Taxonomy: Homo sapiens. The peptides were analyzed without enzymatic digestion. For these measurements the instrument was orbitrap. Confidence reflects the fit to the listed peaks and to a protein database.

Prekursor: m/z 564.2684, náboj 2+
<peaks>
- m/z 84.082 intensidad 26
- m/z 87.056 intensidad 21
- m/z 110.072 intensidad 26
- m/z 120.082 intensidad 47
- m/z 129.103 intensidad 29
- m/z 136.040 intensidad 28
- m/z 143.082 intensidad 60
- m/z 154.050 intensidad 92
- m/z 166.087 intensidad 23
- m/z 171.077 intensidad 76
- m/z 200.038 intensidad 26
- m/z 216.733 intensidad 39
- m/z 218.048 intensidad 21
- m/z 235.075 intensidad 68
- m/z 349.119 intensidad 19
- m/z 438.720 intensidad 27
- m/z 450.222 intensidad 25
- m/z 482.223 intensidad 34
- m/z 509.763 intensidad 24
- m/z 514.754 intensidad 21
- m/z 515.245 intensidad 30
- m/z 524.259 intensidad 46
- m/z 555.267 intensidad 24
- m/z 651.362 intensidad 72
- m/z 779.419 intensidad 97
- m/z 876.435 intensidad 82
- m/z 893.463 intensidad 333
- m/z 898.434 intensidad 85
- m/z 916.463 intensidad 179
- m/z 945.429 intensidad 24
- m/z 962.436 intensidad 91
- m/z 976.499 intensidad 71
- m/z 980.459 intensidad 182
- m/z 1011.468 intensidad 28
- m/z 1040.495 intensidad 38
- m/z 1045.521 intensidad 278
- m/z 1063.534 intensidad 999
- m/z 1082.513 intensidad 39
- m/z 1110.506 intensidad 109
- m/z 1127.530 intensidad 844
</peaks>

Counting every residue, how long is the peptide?
It contains 9 residues.

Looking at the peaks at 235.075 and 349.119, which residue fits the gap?
The gap is 114.044, which matches asparagine (N), residue mass 114.043.

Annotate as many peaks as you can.
y1 +F 166.087; y5 651.362; y6 +Q 779.419; y7 +N 893.463; y8 +M(ox) 1040.495; b2 +SM(ox) 235.075; b3 +N 349.119; y7-17 876.435; y7-17^2+ 438.720; y8-64 976.499; b2-64 171.077; b8-17 945.429; precursor-18^2+ 555.267; precursor 1127.530; imm. K-17 84.082; imm. N 87.056; imm. F 120.082

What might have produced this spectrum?
SM(ox)NQKRSNF
Assignment confidence: 99%

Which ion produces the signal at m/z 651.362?
m/z 651.362 is assigned as y5, that is, the last 5 residues (KRSNF), charge 1+.

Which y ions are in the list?
y1, y5, y6, y7 and y8.